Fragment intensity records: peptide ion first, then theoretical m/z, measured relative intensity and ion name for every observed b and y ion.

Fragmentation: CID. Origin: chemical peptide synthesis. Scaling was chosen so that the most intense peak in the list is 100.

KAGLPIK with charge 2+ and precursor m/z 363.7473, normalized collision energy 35
147.113  3 <y1>
200.139  14 <b2>
234.152  1 <b5++>
257.161  1 <b3>
260.197  2 <y2>
264.181  1 <y5++>
357.250  15 <y3>
370.245  1 <b4>
467.298  2 <b5>
470.334  4 <y4>
527.355  14 <y5>
580.382  8 <b6>
598.392  100 <y6>

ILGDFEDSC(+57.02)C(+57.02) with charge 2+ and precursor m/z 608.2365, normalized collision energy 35
179.048  13 <y1>
227.175  5 <b2>
284.197  5 <b3>
339.079  22 <y2>
399.224  11 <b4>
426.111  29 <y3>
541.138  90 <y4>
546.292  46 <b5>
670.181  30 <y5>
675.335  100 <b6>
790.362  63 <b7>
817.249  14 <y6>
877.394  28 <b8>
932.276  8 <y7>
989.298  5 <y8>
1037.424  71 <b9>
1102.382  2 <y9>

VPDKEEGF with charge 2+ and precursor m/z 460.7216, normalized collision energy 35
166.086  1 <y1>
197.128  2 <b2>
220.629  1 <b4++>
223.108  1 <y2>
285.150  1 <b5++>
312.155  1 <b3>
349.671  1 <b6++>
352.150  1 <y3>
362.661  1 <y6++>
378.182  1 <b7++>
411.187  100 <y7++>
440.250  1 <b4>
481.193  1 <y4>
569.293  1 <b5>
609.288  1 <y5>
698.336  2 <b6>
724.315  11 <y6>
755.357  2 <b7>
821.368  14 <y7>

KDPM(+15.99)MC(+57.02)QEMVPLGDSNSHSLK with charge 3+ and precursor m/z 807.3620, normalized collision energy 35
244.129  2 <b2>
244.612  2 <b4++>
260.197  1 <y2>
286.164  1 <y5++>
310.133  1 <b5++>
341.182  2 <b3>
343.185  2 <y6++>
347.229  2 <y3>
386.701  3 <y7++>
390.148  3 <b6++>
444.215  2 <y8++>
454.177  4 <b7++>
472.725  4 <y9++>
484.288  3 <y4>
488.217  2 <b4>
518.698  9 <b8++>
529.267  5 <y10++>
571.320  6 <y5>
577.794  76 <y11++>
584.219  15 <b9++>
619.258  7 <b5>
627.328  11 <y12++>
633.753  19 <b10++>
682.279  9 <b11++>
685.363  6 <y6>
692.848  8 <y13++>
738.821  13 <b12++>
757.369  7 <y14++>
767.332  7 <b13++>
772.395  24 <y7>
821.399  4 <y15++>
824.846  3 <b14++>
868.362  5 <b15++>
887.422  8 <y8>
901.414  4 <y16++>
907.347  4 <b7>
925.383  3 <b16++>
944.443  23 <y9>
966.934  5 <y17++>
1036.390  8 <b8>
1037.428  10 <b18++>
1040.452  13 <y18++>
1057.527  7 <y10>
1080.944  5 <b19++>
1088.978  25 <y19++>
1137.487  12 <b20++>
1146.492  13 <y20++>
1154.580  100 <y11>
1167.430  17 <b9>
1253.648  4 <y12>
1266.499  55 <b10>
1363.551  1 <b11>
1384.689  1 <y13>
1476.635  1 <b12>
1513.732  1 <y14>
1533.657  1 <b13>
1648.684  1 <b14>

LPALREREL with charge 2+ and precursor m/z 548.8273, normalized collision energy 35
211.144  1 <b2>
261.145  1 <y2>
282.181  2 <b3>
340.708  1 <b6++>
351.698  1 <y5++>
395.265  1 <b4>
408.240  2 <y6++>
417.246  10 <y3>
418.759  9 <b7++>
443.759  4 <y7++>
483.280  37 <b8++>
492.285  100 <y8++>
551.366  1 <b5>
680.409  6 <b6>
702.389  1 <y5>
815.473  1 <y6>
836.510  1 <b7>
886.510  1 <y7>
965.553  1 <b8>
983.563  1 <y8>

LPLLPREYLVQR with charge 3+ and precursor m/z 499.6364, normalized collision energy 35
175.119  1 <y1>
201.627  1 <y3++>
211.144  8 <b2>
258.169  1 <y4++>
303.178  1 <y2>
324.228  7 <b3>
339.700  1 <y5++>
345.737  1 <b6++>
402.246  2 <y3>
404.222  1 <y6++>
410.258  1 <b7++>
437.312  4 <b4>
482.272  1 <y7++>
491.790  1 <b8++>
515.330  1 <y4>
530.799  28 <y8++>
534.365  1 <b5>
548.332  1 <b9++>
587.341  15 <y9++>
597.866  1 <b10++>
643.883  100 <y10++>
661.895  1 <b11++>
678.393  1 <y5>
690.466  1 <b6>
692.409  59 <y11++>
807.436  1 <y6>
819.509  1 <b7>
982.572  1 <b8>
1095.656  1 <b9>
1194.724  1 <b10>

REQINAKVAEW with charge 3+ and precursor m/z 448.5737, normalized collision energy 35
205.097  24 <y1>
207.608  1 <b3++>
264.150  3 <b4++>
286.151  1 <b2>
321.172  6 <b5++>
334.140  3 <y2>
352.192  1 <y6++>
356.690  5 <b6++>
405.177  1 <y3>
409.214  7 <y7++>
414.210  11 <b3>
420.738  2 <b7++>
465.756  1 <y8++>
470.272  4 <b8++>
504.245  2 <y4>
505.791  11 <b9++>
527.294  8 <b4>
529.785  1 <y9++>
570.312  100 <b10++>
594.306  1 <y10++>
632.340  4 <y5>
641.337  3 <b5>
703.377  5 <y6>
712.374  9 <b6>
817.420  4 <y7>
840.469  1 <b7>
930.504  1 <y8>
939.537  1 <b8>

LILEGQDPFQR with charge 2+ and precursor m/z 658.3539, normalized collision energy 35
227.175  14 <b2>
303.178  3 <y2>
331.666  1 <y5++>
340.259  11 <b3>
424.206  2 <y7++>
450.246  2 <y3>
469.302  16 <b4>
488.728  3 <y8++>
526.324  4 <b5>
545.270  100 <y9++>
547.299  78 <y4>
601.812  6 <y10++>
662.326  1 <y5>
769.409  28 <b7>
790.384  13 <y6>
847.406  71 <y7>
866.462  1 <b8>
976.448  42 <y8>
1013.530  3 <b9>
1089.532  36 <y9>
1141.589  8 <b10>
1202.616  1 <y10>

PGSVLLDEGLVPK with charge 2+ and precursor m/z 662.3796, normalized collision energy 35
242.114  8 <b3>
244.166  50 <y2>
341.182  16 <b4>
343.234  17 <y3>
379.208  1 <y7++>
435.750  1 <y8++>
454.266  24 <b5>
456.318  4 <y4>
492.292  1 <y9++>
513.340  16 <y5>
541.826  1 <y10++>
567.350  24 <b6>
585.342  1 <y11++>
613.853  2 <y12++>
642.382  36 <y6>
682.377  26 <b7>
757.409  66 <y7>
811.420  8 <b8>
868.441  4 <b9>
870.493  85 <y8>
981.525  26 <b10>
983.577  74 <y9>
1080.594  100 <b11>
1082.646  13 <y10>
1169.678  10 <y11>
1177.646  1 <b12>
1226.699  9 <y12>

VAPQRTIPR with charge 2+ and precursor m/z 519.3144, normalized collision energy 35
171.113  4 <b2>
175.119  14 <y1>
243.655  1 <y4++>
268.166  1 <b3>
272.172  24 <y2>
276.666  1 <b5++>
321.706  3 <y5++>
327.190  1 <b6++>
385.256  10 <y3>
385.735  10 <y6++>
396.224  1 <b4>
432.259  1 <b8++>
434.262  100 <y7++>
469.780  20 <y8++>
486.303  29 <y4>
552.325  11 <b5>
642.405  2 <y5>
653.373  8 <b6>
766.457  34 <b7>
770.463  1 <y6>
863.510  11 <b8>
867.516  8 <y7>
938.553  1 <y8>

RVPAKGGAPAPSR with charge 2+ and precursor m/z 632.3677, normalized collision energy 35
256.177  10 <b2>
359.204  7 <y3>
424.267  15 <b4>
456.257  3 <y10++>
504.783  11 <y11++>
527.294  43 <y5>
552.362  12 <b5>
554.317  100 <y12++>
609.383  44 <b6>
655.352  26 <y7>
712.374  17 <y8>
737.442  36 <b8>
840.469  9 <y9>
905.532  51 <b10>
1008.559  87 <y11>
1089.616  15 <b12>
1107.627  33 <y12>

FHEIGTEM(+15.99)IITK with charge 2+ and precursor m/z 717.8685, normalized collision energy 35
248.160  5 <y2>
285.135  70 <b2>
343.169  1 <b6++>
361.245  5 <y3>
407.690  1 <b7++>
414.177  67 <b3>
426.231  1 <y7++>
474.329  3 <y4>
481.208  1 <b8++>
511.284  1 <y9++>
527.261  28 <b4>
537.750  2 <b9++>
575.805  1 <y10++>
584.283  8 <b5>
594.292  1 <b10++>
621.364  7 <y5>
644.334  29 <y11++>
644.816  10 <b11++>
750.407  7 <y6>
814.373  5 <b7>
851.454  13 <y7>
908.476  87 <y8>
961.408  4 <b8>
1021.560  65 <y9>
1074.492  9 <b9>
1150.602  100 <y10>
1187.577  17 <b10>
1287.661  1 <y11>
1288.624  5 <b11>